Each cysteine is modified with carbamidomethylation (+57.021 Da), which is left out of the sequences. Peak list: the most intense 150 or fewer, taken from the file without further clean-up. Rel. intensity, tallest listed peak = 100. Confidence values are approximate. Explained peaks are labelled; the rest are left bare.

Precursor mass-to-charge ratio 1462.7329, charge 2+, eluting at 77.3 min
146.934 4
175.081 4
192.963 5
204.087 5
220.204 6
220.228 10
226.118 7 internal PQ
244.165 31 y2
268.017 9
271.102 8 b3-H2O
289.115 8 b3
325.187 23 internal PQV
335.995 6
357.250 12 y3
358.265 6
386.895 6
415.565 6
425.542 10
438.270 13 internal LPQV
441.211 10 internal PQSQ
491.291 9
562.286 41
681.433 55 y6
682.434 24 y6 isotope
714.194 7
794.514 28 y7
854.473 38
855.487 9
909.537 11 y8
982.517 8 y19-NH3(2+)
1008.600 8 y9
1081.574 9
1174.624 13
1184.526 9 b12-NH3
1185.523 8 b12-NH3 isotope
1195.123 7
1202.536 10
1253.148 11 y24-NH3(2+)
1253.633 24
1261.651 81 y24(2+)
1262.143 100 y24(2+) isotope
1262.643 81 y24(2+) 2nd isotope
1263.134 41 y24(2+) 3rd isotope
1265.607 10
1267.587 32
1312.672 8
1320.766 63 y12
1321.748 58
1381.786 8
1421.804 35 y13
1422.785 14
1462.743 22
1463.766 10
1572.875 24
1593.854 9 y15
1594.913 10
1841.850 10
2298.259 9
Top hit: SNSIPQSQTGNSETATPTNVDLPQVIPK at M+1 (60%); SNSIPQSQ[Deamidated]TGNSETATPTNVDLPQVIPK (10%); SNSIPQSQTGN[Deamidated]SETATPTNVDLPQVIPK (5%); SNSIPQ[Deamidated]SQTGNSETATPTNVDLPQVIPK (5%)
Precursor neutral mass: 2923.451 Da (M+1 peak)

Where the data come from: Sample: Homo sapiens. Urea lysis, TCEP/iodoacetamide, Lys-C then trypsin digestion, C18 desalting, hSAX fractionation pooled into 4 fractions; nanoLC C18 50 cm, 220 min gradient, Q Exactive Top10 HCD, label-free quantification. The sample: strain: NB4; material: cells; medium: RPMI-1640; method: label-free nanoLC-MS/MS, Q Exactive, Top10 HCD. Dissociation method: HCD.